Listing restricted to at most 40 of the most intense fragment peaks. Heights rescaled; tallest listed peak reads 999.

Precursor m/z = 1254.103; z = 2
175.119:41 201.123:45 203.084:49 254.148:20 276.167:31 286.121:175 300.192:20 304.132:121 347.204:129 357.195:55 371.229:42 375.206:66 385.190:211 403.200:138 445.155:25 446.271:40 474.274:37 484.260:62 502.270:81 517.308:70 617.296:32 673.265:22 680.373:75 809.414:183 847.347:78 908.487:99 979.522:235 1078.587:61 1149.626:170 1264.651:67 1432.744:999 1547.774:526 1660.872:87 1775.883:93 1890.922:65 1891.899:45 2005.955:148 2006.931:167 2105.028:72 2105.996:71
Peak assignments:
mz,ion
175.119,y1
276.167,y2
347.204,y3
446.271,y4
517.308,y5
680.373,y6
809.414,y7
908.487,y8
979.522,y9
1078.587,y10
1149.626,y11
1264.651,y12
1432.744,y14
1547.774,y15
1660.872,y16
1775.883,y17
1890.922,y18
2005.955,y19
203.084,b2
304.132,b3
403.200,b4
502.270,b5
617.296,b6
847.347,b8
286.121,b3-H2O
385.190,b4-H2O
484.260,b5-H2O
375.206,a4
474.274,a5
201.123,int(TV)
300.192,int(TVV)
371.229,int(ATVV)
445.155,int(VDDD)
First choice: MATVVDDDIDPADAVAVEYAVATR [firm, 99%]
Modifications: none | Formula: C107H171N27O40S | Calculated mass: 2506.1897 Da | Bonds covered: 21 of 23 | From protein: Anhydromevalonate phosphate decarboxylase (NVIE_013060, A0A060HPR1) | Location: 374-397

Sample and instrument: The origin of the sample is Nitrososphaera viennensis EN76. The digesting enzyme was trypsin. Instrument | Q Exactive Plus. Fragments with a clear isotope pattern were recalculated as singly charged ions.